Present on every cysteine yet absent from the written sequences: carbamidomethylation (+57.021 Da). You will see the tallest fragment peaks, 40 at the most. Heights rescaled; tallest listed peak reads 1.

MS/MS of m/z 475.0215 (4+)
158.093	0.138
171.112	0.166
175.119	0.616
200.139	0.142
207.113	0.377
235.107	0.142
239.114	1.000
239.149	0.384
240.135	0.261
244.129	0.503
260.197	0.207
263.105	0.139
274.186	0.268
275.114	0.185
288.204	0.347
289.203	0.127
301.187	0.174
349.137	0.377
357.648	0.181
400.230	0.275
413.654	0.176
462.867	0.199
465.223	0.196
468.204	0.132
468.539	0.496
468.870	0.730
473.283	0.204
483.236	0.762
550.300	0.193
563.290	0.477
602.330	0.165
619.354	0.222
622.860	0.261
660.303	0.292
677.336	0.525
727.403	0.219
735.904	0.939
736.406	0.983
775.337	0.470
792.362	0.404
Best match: AVQKPEYRPLLEQAVR (90%)
PTMs: none | Formula: C85H141N25O24 | Calculated monoisotopic mass: 1896.0581 Da | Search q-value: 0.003 | Taxon: Cupriavidus metallidurans | Measured neutral mass: 1896.057 Da | Order taken from the database: A1-V2, Q3-K4, P5-E6, Y7-L11, Q13-A14
Assignments: y12++ iso1 736.406; y12++ 735.904; y1 175.119; y2 274.186; y10++ 622.860; y12-NH3++ 727.403; y4 473.283; b2 171.112; y5 602.330; y1-NH3 158.093

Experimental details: The sample derives from Cupriavidus metallidurans CH34. Experimental condition: medium: Tris-buffered mineral salt medium with sodium gluconate. Peptides were generated by digestion with trypsin. Acquisition: HCD on Orbitrap Exploris 480.